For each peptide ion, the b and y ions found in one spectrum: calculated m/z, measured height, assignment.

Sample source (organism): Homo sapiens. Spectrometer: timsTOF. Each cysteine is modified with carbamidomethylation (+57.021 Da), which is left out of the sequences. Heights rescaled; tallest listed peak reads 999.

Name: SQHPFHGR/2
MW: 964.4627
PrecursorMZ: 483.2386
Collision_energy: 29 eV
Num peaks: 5
353.16 542 b3
369.20 507 y3
516.27 385 y4
613.32 999 y5
750.38 371 y6

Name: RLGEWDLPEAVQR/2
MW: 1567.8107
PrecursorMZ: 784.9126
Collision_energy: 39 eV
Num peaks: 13
270.19 807 b2
303.18 848 y2
456.26 565 b4
473.28 827 y4
699.38 494 y6
757.36 999 b6
812.46 474 y7
870.45 596 b7
1096.54 605 b9
1113.57 686 y9
1242.61 91 y10
1299.63 111 y11
1412.72 252 y12

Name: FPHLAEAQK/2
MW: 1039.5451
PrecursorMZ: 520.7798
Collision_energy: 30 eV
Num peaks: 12
245.13 727 b2
346.21 597 y3
382.19 815 b3
475.25 554 y4
495.27 901 b4
546.29 543 y5
566.31 999 b5
659.37 999 y6
695.35 695 b6
766.39 793 b7
796.43 923 y7
893.48 608 y8

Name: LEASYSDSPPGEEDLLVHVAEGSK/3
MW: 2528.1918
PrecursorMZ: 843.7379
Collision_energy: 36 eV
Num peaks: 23
314.17 251 b3
401.20 503 b4
420.21 700 y4
491.25 482 y5
564.27 442 b5
590.31 462 y6
648.84 591 y12^2+
651.30 143 b6
727.37 435 y7
766.33 999 b7
790.40 279 y15^2+
838.93 482 y16^2+
853.36 387 b8
882.44 584 y17^2+
939.53 102 y9
939.96 340 y18^2+
950.41 380 b9
983.47 333 y19^2+
1052.61 387 y10
1065.01 598 y20^2+
1108.52 449 y21^2+
1144.04 822 y22^2+
1482.74 238 y14

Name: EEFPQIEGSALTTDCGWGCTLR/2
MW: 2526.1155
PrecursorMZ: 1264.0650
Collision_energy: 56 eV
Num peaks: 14
259.09 679 b2
389.25 587 y3
406.16 566 b3
606.30 649 y5
631.27 309 b5
744.36 587 b6
792.38 453 y6
873.40 958 b7
1017.45 979 b9
1088.49 93 b10
1124.46 618 y9
1201.57 999 b11
1302.62 433 b12
1326.56 185 y11

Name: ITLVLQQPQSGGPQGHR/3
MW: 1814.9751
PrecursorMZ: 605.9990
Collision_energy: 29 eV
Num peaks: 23
215.14 680 b2
312.18 697 y2
369.20 881 y3
398.20 638 y8^2+
427.29 772 b4
497.26 470 y4
510.75 722 y10^2+
540.38 756 b5
574.78 630 y11^2+
594.31 101 y5
638.81 856 y12^2+
651.33 311 y6
695.35 831 y13^2+
708.35 495 y7
744.89 621 y14^2+
795.39 621 y8
796.49 344 b7
801.43 881 y15^2+
821.44 76 b16^2+
851.95 764 y16^2+
1020.50 999 y10
1148.56 311 y11
1276.61 235 y12

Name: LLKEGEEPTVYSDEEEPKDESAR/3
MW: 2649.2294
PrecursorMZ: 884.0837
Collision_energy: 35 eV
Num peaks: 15
333.19 528 y3
484.31 569 b4
530.75 918 y9^2+
541.33 617 b5
670.38 544 b6
799.42 455 b7
802.41 487 y7
827.37 999 y14^2+
926.42 569 y16^2+
990.94 382 y17^2+
1055.46 658 y18^2+
1083.97 731 y19^2+
1148.49 959 y20^2+
1212.54 885 y21^2+
1304.56 244 y11

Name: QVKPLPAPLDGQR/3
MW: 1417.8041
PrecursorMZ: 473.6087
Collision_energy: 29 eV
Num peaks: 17
228.13 450 b2
332.21 335 b6^2+
343.19 485 y6^2+
356.23 521 b3
360.20 663 y3
427.23 478 y8^2+
453.28 364 b4
475.23 906 y4
566.37 150 b5
588.31 963 y5
645.88 178 y12^2+
663.42 300 b6
685.36 999 y6
734.46 478 b7
756.40 378 y7
853.45 221 y8
1063.59 157 y10

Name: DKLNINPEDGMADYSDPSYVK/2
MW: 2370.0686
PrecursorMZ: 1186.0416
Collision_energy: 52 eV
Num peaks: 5
584.34 363 b5
593.33 999 y5
698.38 436 b6
1039.51 745 b9
1332.58 363 y12

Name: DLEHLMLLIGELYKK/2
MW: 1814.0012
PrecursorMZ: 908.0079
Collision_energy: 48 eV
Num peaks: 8
495.22 999 b4
608.30 311 b5
737.42 466 y6
739.34 955 b6
852.43 833 b7
965.51 555 b8
1076.67 422 y9
1264.66 300 b11

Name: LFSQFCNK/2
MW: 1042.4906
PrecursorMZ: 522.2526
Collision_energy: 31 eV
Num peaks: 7
348.19 303 b3
421.19 234 y3
568.25 386 y4
696.31 266 y5
783.35 677 y6
783.35 999 b6
930.41 632 y7